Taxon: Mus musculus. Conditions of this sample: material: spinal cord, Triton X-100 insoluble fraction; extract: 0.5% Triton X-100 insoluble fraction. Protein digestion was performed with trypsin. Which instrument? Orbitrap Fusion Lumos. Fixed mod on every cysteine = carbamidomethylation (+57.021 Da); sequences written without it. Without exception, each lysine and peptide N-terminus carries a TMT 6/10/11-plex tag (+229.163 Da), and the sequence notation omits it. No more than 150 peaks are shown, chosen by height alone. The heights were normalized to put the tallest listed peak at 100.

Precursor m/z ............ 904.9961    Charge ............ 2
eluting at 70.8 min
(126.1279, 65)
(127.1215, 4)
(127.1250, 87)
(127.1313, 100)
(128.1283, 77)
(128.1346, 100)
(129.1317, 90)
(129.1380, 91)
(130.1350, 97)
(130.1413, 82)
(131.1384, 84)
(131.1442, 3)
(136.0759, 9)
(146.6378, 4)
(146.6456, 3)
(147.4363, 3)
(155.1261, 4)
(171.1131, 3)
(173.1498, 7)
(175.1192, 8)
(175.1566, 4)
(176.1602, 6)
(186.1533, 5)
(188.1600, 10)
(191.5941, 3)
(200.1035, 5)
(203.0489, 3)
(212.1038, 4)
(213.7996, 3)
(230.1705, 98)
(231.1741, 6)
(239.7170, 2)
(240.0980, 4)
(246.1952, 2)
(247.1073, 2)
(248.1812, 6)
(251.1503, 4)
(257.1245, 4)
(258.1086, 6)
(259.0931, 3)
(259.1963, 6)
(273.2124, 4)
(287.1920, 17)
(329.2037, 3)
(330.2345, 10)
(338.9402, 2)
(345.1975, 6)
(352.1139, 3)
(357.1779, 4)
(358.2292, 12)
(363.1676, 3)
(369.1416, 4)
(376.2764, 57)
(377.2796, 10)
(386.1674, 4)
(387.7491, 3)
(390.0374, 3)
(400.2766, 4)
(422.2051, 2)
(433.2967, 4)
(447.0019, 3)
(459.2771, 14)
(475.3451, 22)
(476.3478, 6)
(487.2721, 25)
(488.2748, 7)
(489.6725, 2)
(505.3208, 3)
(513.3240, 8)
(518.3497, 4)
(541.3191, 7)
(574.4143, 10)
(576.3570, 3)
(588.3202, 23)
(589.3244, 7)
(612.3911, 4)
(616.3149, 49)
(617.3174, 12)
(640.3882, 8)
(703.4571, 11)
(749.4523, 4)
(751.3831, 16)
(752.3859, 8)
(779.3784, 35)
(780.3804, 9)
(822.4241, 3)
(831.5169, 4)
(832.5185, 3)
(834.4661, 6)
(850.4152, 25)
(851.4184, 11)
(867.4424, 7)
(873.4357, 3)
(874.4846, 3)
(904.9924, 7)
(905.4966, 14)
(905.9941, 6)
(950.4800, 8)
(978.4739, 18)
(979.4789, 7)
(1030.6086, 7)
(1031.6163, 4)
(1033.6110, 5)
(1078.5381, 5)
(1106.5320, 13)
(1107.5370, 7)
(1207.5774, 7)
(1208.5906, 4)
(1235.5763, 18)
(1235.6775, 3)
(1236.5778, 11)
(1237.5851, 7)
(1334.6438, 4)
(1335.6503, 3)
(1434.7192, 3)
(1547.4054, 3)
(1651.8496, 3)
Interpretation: GAEEYAQQEVVK (very strong)
PTMs: only the fixed ones
Calculated mass: 1807.9722 Da
Bonds covered: 11 of 11
Protein's organism: Mus musculus
Observed mass: 1807.978 Da
Fragment assignments: 128.1346 (reporter ion), 127.1313 (reporter ion), 230.1705 (cleaved tag), 130.1350 (reporter ion), 129.1380 (reporter ion), 129.1317 (reporter ion), 127.1250 (reporter ion), 131.1384 (reporter ion), 130.1413 (reporter ion), 128.1283 (reporter ion), 126.1279 (reporter ion), 376.2764 (y1), 616.3149 (b4), 779.3784 (b5), 850.4152 (b6), 487.2721 (b3), 588.3202 (a4), 475.3451 (y2), 978.4739 (b7), 1235.5763 (b9), 287.1920 (b1), 751.3831 (a5), 459.2771 (a3), 905.4966 (precursor++ iso1), 1106.5320 (b8), 358.2292 (b2), 617.3174 (b4 iso1), 703.4571 (y4), 851.4184 (b6 iso1), 1236.5778 (b9 iso1), 330.2345 (a2), 377.2796 (y1 iso1), 574.4143 (y3), 780.3804 (b5 iso1), 136.0759 (immonium Y), 950.4800 (a7), 752.3859 (a5 iso1), 589.3244 (a4 iso1), 979.4789 (b7 iso1), 1107.5370 (b8 iso1), 488.2748 (b3 iso1), 904.9924 (precursor++), 1030.6086 (y7), 1237.5851 (b9 iso2), 1207.5774 (a9), 258.1086 (int QE), 231.1741 (cleaved tag iso1), 905.9941 (precursor++ iso2), 259.1963 (a1), 476.3478 (y2 iso1), 200.1035 (int AQ), 1078.5381 (a8), 240.0980 (int QE-H2O), 386.1674 (int QQE), 127.1215 (reporter ion), 357.1779 (int QEV), 1031.6163 (y7 iso1), 1334.6438 (b10), 257.1245 (int QQ), 831.5169 (y5), 1208.5906 (a9 iso1), 1335.6503 (b10 iso1), 131.1442 (reporter ion), 822.4241 (a6), 832.5185 (y5 iso1), 259.0931 (int EE), 363.1676 (int YAQ)